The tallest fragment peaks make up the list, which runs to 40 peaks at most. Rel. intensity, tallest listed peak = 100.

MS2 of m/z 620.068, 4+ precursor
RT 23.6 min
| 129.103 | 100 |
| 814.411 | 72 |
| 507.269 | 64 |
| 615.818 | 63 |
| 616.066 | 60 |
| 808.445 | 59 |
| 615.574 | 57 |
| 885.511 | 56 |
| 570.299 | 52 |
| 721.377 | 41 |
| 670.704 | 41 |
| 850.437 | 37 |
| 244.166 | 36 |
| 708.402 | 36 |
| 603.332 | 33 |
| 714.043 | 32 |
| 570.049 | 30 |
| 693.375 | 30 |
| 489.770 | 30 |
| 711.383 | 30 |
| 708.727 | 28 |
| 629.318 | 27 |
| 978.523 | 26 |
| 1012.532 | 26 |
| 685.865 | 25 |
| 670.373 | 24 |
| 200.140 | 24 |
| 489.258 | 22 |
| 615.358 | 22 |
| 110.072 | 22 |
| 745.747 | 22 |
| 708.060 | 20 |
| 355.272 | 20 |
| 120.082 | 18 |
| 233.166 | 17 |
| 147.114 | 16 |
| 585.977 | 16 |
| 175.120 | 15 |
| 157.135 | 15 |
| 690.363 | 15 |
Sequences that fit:
#1 EAHALAEKGEALTADRFSEIYR - probable
Elemental formula: C108H169N31O36 | Theoretical neutral mass: 2476.2347 Da | Share of listed intensity explained: 42% | Bond coverage: 10 of 21 | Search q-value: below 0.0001 | Species: Acididesulfobacillus acetoxydans | Measured neutral mass: 2476.243 Da | Residues whose order the peaks leave open: E1-A2, L5-E7, G9-E10, T13-R16, F17-Y21
Fragment ions:
110.072 H immonium
120.082 F immonium
175.120 y1
570.049 y20^4+
570.299 y20^4+ isotope
585.977 y15^3+
615.574 precursor-H2O^4+
615.818 precursor-NH3^4+
616.066 precursor-NH3^4+ isotope
629.318 y10^2+
685.865 y11^2+
690.363 y18^3+
714.043 y19^3+
721.377 y12^2+
814.411 y6
850.437 b8

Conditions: The biological material was derived from Acididesulfobacillus acetoxydans. Recorded for this sample: strain: DSM 29876; material: cells; medium: anoxic basal medium with glycerol and yeast extract; time: mid-exponential phase; treatment: nitrate as electron acceptor (20 mM nitrate). Cleaved with trypsin. The mass spectrometer used was Orbitrap Exploris 480, with HCD as the fragmentation method.